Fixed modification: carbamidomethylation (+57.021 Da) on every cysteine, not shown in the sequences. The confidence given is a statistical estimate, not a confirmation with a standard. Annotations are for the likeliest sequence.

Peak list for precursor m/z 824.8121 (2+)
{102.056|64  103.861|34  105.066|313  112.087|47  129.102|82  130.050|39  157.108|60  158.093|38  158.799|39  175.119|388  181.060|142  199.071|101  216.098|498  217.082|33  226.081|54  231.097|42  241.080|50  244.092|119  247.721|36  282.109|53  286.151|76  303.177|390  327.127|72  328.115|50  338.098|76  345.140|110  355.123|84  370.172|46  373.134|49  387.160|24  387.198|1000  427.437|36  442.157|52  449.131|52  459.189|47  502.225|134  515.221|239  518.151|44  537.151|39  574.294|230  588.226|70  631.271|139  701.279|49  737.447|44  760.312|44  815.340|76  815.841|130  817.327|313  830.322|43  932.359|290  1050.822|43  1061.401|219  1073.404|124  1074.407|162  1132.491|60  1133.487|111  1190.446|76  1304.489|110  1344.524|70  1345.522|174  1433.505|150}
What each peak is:
y1: 175.119
y3: 387.198
y4: 502.225
y5: 631.271
y6: 760.312
y7: 817.327
y8: 932.359
y9: 1061.401
y10: 1190.446
y11: 1304.489
b2: 216.098
b3: 345.140
b4: 459.189
b5: 588.226
y1-H2O: 157.108
y1-NH3: 158.093
y3-NH3: 370.172
b2-NH3: 199.071
b3-H2O: 327.127
b3-NH3: 328.115
b4-NH3: 442.157
internal EN-H2O: 226.081
internal EN: 244.092
internal ENE-H2O: 355.123
internal ENE: 373.134
E immonium: 102.056
R-NH3 immonium: 112.087
Sequences that fit:
1. SQENEEDGEEDPDR	99%
Monoisotopic mass: 1647.6132 Da; Precursor mass error: -2.2 ppm; Explained intensity: 56%; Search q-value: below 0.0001; Protein: Presenilin-2 (PSEN2, P49810); Taxon: Homo sapiens; Observed mass: 1647.610 Da; Residues whose order the peaks leave open: S1-Q2, P12-D13

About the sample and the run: The sample was obtained from Homo sapiens. Experimental condition: strain: VCaP; material: prostate cancer cell line. The protease used was trypsin. The mass spectrometer used was Q Exactive Plus, with HCD as the fragmentation method.